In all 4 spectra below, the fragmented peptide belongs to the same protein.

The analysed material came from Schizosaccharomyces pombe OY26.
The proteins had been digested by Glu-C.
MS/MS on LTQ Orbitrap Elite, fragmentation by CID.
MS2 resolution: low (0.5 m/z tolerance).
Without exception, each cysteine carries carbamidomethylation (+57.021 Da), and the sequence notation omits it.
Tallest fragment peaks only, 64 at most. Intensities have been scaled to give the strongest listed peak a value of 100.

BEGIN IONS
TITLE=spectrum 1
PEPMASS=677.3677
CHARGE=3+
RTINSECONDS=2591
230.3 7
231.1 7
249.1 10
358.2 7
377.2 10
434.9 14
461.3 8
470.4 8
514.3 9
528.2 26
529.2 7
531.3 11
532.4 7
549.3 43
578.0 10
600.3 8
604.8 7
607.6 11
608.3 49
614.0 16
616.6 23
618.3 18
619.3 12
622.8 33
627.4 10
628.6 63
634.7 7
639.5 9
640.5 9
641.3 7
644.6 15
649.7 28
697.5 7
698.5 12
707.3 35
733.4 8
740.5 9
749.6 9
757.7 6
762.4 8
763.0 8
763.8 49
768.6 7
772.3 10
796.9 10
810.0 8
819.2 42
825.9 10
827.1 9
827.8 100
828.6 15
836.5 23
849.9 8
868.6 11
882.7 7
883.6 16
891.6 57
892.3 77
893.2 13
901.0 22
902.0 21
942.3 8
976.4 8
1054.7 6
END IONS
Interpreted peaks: {"b2": 230.3, "y2-18": 231.1, "y2": 249.1, "b3": 358.2, "y3": 377.2, "b7^2+": 434.9, "b8-18^2+": 461.3, "b8^2+": 470.4, "b9^2+": 528.2, "y5-18": 600.3, "y5": 618.3, "b5": 627.4, "b16^3+": 628.6, "b11^2+": 649.7, "b12^2+": 707.3, "y6": 733.4, "b6": 740.5, "b13^2+": 763.8, "b14^2+": 827.8, "b7": 868.6, "b15-18^2+": 882.7, "b15^2+": 891.6, "y15^2+": 901.0, "b16^2+": 942.3, "y8": 976.4, "b9": 1054.7}
Best candidate: TKQLRLKADNEDIQKTE 0.99

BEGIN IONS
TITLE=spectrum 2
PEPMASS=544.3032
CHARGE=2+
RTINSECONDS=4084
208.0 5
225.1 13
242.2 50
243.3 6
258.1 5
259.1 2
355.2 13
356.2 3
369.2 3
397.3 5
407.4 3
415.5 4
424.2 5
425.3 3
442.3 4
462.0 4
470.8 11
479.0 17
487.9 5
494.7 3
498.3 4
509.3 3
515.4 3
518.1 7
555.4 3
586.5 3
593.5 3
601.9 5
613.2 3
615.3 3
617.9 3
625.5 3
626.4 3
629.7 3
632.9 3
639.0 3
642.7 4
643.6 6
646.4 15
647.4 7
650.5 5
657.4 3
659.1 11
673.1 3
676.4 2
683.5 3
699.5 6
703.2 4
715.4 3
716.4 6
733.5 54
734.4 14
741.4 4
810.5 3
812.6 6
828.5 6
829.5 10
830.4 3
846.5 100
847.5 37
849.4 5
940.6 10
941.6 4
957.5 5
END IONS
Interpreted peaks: {"b2-17": 225.1, "b2": 242.2, "b3": 355.2, "b3 13C": 356.2, "b4": 442.3, "b8^2+": 470.8, "y8-18^2+": 479.0, "b5": 555.4, "y5": 646.4, "y5 13C": 647.4, "b6": 683.5, "y6-18": 715.4, "y6-17": 716.4, "y6": 733.5, "y6 13C": 734.4, "b7": 812.6, "y7-18": 828.5, "y7-17": 829.5, "y7-17 13C": 830.4, "y7": 846.5, "y7 13C": 847.5, "b8": 940.6, "b8 13C": 941.6, "y8-17": 957.5}
Best candidate: LQLSLKEQE 0.99

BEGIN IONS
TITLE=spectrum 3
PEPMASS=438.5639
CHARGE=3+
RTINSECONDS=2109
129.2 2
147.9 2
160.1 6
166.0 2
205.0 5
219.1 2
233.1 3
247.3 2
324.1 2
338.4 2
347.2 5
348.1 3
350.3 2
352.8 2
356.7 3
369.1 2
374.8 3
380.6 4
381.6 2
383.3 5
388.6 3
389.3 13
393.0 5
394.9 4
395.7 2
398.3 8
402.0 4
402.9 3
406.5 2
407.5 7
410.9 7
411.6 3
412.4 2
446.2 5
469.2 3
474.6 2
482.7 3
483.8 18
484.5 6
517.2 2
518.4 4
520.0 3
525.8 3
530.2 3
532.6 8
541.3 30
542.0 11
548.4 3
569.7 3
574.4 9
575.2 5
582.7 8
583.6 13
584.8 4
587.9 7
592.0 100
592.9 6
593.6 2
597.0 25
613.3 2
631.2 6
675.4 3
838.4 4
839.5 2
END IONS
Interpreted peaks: {"y1": 147.9, "y2": 219.1, "b2": 233.1, "y3": 347.2, "y4": 446.2, "y8^2+": 483.8, "y9^2+": 541.3, "y5": 574.4, "b10^2+ or y10-17^2+": 583.6, "y10^2+": 592.0, "y6": 675.4, "y7": 838.4, "y7 13C": 839.5}
Best candidate: MTDKYTKVKAE 0.99

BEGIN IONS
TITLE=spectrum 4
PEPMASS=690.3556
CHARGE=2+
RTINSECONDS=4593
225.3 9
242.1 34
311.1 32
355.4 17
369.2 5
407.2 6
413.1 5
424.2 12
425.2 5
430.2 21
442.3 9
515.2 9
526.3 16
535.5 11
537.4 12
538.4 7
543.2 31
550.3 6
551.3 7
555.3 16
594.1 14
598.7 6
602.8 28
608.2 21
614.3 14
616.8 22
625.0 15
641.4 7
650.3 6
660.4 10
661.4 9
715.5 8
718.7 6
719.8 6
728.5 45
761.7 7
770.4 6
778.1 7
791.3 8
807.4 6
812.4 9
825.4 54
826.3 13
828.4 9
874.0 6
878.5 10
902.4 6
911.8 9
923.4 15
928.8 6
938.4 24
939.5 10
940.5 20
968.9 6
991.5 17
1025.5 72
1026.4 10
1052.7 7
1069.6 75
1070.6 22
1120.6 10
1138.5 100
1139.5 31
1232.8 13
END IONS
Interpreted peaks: {"b2": 242.1, "y2": 311.1, "b3": 355.4, "y6^2+": 413.1, "b4-18": 424.2, "b4": 442.3, "b9^2+": 535.5, "b5-18": 537.4, "y4-18": 550.3, "y4-17": 551.3, "b5": 555.3, "b10^2+": 616.8, "y6-18": 807.4, "b7": 812.4, "y6": 825.4, "y6 13C": 826.3, "b8-17": 923.4, "y7": 938.4, "y7 13C": 939.5, "b8": 940.5, "y8": 1025.5, "y8 13C": 1026.4, "b9": 1069.6, "b9 13C": 1070.6, "y9-18": 1120.6, "y9": 1138.5, "y9 13C": 1139.5}
Best candidate: LQLSLKEQEYE 0.99

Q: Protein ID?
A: Tropomyosin (cdc8, Q02088).

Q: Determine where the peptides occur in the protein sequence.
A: LQLSLKEQE (34-42), LQLSLKEQEYE (34-44), TKQLRLKADNEDIQKTE (64-80), MTDKYTKVKAE (140-150).

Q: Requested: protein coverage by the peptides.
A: Residue count: 39 covered of 161 total (24%).